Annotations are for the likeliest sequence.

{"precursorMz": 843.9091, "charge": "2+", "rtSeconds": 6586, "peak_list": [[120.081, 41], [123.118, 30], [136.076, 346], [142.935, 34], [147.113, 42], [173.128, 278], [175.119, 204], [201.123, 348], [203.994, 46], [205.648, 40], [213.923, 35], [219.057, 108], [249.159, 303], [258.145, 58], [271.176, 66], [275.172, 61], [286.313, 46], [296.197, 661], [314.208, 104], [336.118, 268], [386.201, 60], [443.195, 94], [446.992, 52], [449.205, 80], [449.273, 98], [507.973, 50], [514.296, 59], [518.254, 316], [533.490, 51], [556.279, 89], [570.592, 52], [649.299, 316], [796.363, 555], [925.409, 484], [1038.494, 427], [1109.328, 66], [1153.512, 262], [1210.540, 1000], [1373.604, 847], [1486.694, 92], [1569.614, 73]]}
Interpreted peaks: imm(F) = 120.081 | imm(Y) = 136.076 | y1 = 147.113 | a2 = 173.128 | b2 = 201.123 | y2-NH3 = 258.145 | y2 = 275.172 | b3-H2O = 296.197 | b3 = 314.208 | internal YGD = 336.118 | y3-H2O = 386.201 | internal IYGD = 449.205 | y4 = 518.254 | y5 = 649.299 | y6 = 796.363 | y7 = 925.409 | y9 = 1153.512 | y10 = 1210.540 | y11 = 1373.604 | y12 = 1486.694
Interpretation: LSIYGDLEFMNEQK - 99%
Modified residues: none | Calculated monoisotopic mass: 1685.7971 Da | Precursor error: +3.9 ppm | Backbone bonds with an ion: 10 of 13 | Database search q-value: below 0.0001 | Source protein: Transmembrane protein 59 (Tmem59, Q9QY73) | Protein's organism: Mus musculus | Precursor neutral mass: 1685.804 Da | Stretches of unproven order: L1-S2, D6-L7, N11-E12

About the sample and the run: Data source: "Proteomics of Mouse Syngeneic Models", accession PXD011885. Sample: Mus musculus. Lysis in 100 mM sodium carbonate; 20,000 g pellet as membrane fraction solubilised in RIPA; FASP digestion with trypsin/LysC; nano-LC C18 EASY-Spray column on Q Exactive, label-free (LFQ). The sample: strain: LLCsr; tumor type: lung cancer; extract: membrane-enriched fraction. The digesting enzyme was trypsin. The measurements used Q Exactive as the mass spectrometer and HCD for fragmentation.